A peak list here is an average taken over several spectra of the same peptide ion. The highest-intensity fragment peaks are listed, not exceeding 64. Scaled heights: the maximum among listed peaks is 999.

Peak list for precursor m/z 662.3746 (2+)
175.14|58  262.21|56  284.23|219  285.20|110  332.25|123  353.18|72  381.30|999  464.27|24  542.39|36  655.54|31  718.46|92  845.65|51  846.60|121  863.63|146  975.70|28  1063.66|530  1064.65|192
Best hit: FLAEQQLLPHK
Certainty: secure
Modified residues: none
Calculated mass: 1322.7347 Da
Share of listed intensity explained: 87%
Order not shown by the fragments: F1-L2, Q5-L8, H10-K11
Peak assignments: 284.23 y(2) | 332.25 b(3) | 381.30 y(3) | 718.46 y(6)-NH3 | 845.65 y(7)-H2O | 846.60 y(7)-NH3 | 863.63 y(7) | 975.70 y(8)-NH3 | 1063.66 y(9) | 1064.65 y(9) isotope

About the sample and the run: Organism: Zea mays. MS/MS fragmentation: HCD. MS2 resolution: low (0.5 m/z tolerance).